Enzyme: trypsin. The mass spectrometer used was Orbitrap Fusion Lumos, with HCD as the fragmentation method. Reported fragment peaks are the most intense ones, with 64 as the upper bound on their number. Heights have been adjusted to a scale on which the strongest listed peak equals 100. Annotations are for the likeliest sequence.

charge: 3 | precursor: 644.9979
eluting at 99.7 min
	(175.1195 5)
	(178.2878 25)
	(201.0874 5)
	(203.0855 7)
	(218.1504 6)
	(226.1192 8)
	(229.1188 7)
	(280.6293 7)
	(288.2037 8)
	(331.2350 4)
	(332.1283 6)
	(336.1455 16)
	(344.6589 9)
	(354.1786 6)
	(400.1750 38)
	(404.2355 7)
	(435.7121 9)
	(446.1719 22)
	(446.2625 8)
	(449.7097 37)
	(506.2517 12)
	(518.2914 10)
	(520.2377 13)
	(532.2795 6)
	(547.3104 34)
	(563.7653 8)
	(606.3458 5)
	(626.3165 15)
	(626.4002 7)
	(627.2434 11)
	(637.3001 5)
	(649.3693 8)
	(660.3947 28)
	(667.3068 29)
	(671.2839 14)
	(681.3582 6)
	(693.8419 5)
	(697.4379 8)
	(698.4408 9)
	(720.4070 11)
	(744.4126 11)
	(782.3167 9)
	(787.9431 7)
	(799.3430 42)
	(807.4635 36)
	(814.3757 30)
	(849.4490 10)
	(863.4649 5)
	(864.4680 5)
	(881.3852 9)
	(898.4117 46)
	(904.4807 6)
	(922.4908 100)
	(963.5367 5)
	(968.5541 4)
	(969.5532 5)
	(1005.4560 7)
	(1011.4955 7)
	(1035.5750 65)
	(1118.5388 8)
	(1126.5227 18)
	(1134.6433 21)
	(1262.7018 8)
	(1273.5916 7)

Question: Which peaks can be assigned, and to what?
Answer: 218.15: y2, 331.24: y3, 446.26: y4, 547.31: y5, 660.39: y6, 807.46: y7, 404.24: y7++, 922.49: y8, 1035.58: y9, 518.29: y9++, 1134.64: y10, 1262.70: y11, 744.41: y13++, 203.09: b2, 332.13: b3, 446.17: b4, 671.28: b6, 799.34: b7, 898.41: b8, 1011.50: b9, 1126.52: b10, 1273.59: b11, 904.48: y8-H2O, 782.32: b7-NH3, 881.39: b8-NH3, 201.09: int. AE, 226.12: int. PQ, 229.12: int. LD, 354.18: int. PQQ, 681.36: int. PQQVLD

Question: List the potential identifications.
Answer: MAENPQQVLDFLTDLAK (0.99)

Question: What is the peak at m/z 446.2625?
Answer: The peak at m/z 446.2625 is the ion y4, which here means the last 4 residues (DLAK), charge 1+.

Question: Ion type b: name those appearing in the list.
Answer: b2, b3, b4, b6, b7, b8, b9, b10 and b11.